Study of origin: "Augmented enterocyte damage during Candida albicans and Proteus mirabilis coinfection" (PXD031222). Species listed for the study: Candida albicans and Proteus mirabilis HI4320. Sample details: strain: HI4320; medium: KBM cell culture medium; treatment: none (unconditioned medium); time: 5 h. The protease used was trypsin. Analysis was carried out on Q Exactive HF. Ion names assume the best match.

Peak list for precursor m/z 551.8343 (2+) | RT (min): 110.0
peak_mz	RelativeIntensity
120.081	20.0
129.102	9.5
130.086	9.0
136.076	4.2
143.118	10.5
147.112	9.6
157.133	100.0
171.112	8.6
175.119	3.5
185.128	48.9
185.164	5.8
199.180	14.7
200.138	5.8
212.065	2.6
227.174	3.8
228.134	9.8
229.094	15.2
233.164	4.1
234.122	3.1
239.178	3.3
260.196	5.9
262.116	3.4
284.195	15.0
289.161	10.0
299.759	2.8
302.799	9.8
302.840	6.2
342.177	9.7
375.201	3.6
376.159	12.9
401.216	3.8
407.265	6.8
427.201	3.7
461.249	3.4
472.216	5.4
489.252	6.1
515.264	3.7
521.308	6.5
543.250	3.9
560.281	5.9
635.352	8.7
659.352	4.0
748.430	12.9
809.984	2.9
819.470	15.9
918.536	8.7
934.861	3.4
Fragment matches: y1 +K 147.11, y2 +I 260.20, y3 +F 407.27, y4 +N 521.31, y5 +N 635.35, y6 +L 748.43, y7 +A 819.47, y8 +V 918.54, b2 +AI 185.13, b3 +V 284.20, y1-H2O 129.10, y1-NH3 130.09, a2 157.13, int(VA-CO) 143.12, int(VA) 171.11, int(LN-CO) 200.14, int(LN) 228.13, int(NN) 229.09, int(NF-CO) 234.12, int(NF) 262.12, int(LNN) 342.18, int(NFI) 375.20, int(NNF) 376.16, imm. F 120.08
Possible identities:
  AIVALNNFIK, probability 0.99
Chemical formula: C52H87N13O13 | Mass error: -0.5 ppm | Matched intensity: 75% | Bonds covered: 8 of 9 | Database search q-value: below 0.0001 | Residues the ladder does not order: A1-I2